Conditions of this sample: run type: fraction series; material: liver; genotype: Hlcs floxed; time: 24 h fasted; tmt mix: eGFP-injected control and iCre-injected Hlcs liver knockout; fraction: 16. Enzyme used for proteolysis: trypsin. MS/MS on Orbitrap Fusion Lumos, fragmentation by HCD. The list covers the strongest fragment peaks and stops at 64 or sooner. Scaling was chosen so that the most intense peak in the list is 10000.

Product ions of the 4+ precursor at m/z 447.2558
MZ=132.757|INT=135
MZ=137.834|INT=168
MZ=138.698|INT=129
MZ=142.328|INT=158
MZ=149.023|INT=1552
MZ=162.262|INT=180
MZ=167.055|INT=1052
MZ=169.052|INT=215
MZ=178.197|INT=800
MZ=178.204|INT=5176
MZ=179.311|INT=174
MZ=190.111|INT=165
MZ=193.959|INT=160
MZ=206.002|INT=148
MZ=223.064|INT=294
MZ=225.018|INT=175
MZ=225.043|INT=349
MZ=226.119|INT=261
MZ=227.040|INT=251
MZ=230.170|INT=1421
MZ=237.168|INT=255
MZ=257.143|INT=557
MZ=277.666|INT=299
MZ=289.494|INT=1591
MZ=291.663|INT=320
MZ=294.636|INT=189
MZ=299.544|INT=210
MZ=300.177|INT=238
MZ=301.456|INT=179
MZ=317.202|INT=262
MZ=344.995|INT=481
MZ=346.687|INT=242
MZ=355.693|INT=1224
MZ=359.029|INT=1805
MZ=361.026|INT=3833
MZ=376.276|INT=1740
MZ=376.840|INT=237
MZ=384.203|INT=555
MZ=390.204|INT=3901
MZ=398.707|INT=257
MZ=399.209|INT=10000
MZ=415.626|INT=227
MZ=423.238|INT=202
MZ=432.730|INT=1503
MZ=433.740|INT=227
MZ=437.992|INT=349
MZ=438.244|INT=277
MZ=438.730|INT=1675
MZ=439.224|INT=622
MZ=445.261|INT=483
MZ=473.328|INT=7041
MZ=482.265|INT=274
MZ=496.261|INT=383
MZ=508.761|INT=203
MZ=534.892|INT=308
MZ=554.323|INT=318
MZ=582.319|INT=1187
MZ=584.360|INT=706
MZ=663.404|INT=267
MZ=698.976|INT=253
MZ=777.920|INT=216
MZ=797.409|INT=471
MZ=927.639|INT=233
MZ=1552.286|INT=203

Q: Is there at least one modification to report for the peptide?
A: Yes. The peptide carries the following: a TMT 6/10/11-plex tag on the N-terminus and a TMT 6/10/11-plex tag on K12.

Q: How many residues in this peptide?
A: It has 12 residues.

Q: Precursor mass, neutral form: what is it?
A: The m/z less the proton mass (1.00728), all multiplied by 4, is 1784.994 Da.

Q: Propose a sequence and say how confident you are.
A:
1. [TMT6plex]-SQHQSPPPPQPK[TMT6plex]: confident, 99%

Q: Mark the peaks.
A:
ion	m/z
PQ internal	226.119
cleaved tag	230.170
y(2)++	237.168
b(3)++	291.663
b(1)+	317.202
b(4)-H2O++	346.687
b(4)++	355.693
y(1)+	376.276
b(5)-H2O++	390.204
b(5)++	399.209
b(6)-H2O++	438.730
b(6)-NH3++	439.224
b(2)+	445.261
y(2)+	473.328
b(7)++	496.261
a(3)+	554.323
b(3)+	582.319
y(3)-NH3+	584.360
b(5)+	797.409

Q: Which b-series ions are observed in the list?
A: b1, b2, b3, b4, b5 and b7.